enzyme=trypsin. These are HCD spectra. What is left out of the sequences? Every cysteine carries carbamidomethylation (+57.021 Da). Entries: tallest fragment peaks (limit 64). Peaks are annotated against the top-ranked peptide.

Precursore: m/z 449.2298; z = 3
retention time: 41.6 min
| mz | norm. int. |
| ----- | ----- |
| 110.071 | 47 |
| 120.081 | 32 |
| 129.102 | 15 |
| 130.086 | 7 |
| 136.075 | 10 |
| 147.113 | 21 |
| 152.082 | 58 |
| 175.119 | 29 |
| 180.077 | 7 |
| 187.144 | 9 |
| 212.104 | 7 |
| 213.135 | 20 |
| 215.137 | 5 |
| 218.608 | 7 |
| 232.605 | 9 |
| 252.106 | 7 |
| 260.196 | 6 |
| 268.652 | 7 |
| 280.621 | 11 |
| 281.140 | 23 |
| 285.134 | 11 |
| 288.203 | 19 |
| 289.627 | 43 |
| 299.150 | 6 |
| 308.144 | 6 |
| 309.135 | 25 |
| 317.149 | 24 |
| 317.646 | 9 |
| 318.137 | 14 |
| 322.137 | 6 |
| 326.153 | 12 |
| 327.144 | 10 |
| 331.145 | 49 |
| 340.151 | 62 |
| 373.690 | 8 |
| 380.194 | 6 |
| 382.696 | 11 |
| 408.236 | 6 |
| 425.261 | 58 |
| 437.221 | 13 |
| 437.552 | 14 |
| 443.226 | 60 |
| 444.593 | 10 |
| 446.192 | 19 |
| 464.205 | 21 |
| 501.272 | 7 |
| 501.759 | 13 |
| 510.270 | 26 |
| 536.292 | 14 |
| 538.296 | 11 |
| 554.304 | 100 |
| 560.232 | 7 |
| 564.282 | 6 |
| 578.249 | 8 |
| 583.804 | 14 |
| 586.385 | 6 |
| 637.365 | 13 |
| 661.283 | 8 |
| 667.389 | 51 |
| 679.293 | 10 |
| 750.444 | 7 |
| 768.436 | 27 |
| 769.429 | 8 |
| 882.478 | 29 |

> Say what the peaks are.
y1 +R at 175.119; y2 +L at 288.203; y3 +H at 425.261; y3²⁺ at 213.135; y4 +E at 554.304; y5 +L at 667.389; y6 +T at 768.436; y7 +N at 882.478; y8²⁺ +H at 510.270; y9²⁺ +F at 583.804; b1 +(+42.01)-H at 180.077; b2 +F at 327.144; b3 +H at 464.205; b3²⁺ at 232.605; b4 +N at 578.249; b4²⁺ at 289.627; b5 +T at 679.293; b5²⁺ at 340.151; y3-NH3 at 408.236; y4-H2O at 536.292; y4-H2O²⁺ at 268.652; y8-H2O²⁺ at 501.272; y8-NH3²⁺ at 501.759; b2-H2O at 309.135; b3-H2O at 446.192; b4-H2O at 560.232; b4-H2O²⁺ at 280.621; b5-H2O at 661.283; b5-H2O²⁺ at 331.145; a1 at 152.082; a2 at 299.150; prec-H2O³⁺ at 443.226; TL-CO internal at 187.144; TL internal at 215.137; FH internal at 285.134; LEH internal at 380.194; Imm-H at 110.071; Imm-F at 120.081

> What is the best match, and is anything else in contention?
#1 (+42.01)-HFHNTLEHLR (confidence 99%)

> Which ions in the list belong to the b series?
b1, b2, b3, b4 and b5.

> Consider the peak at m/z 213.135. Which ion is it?
It is y3²⁺ at m/z 213.135: the last 3 residues (HLR), charge 2+.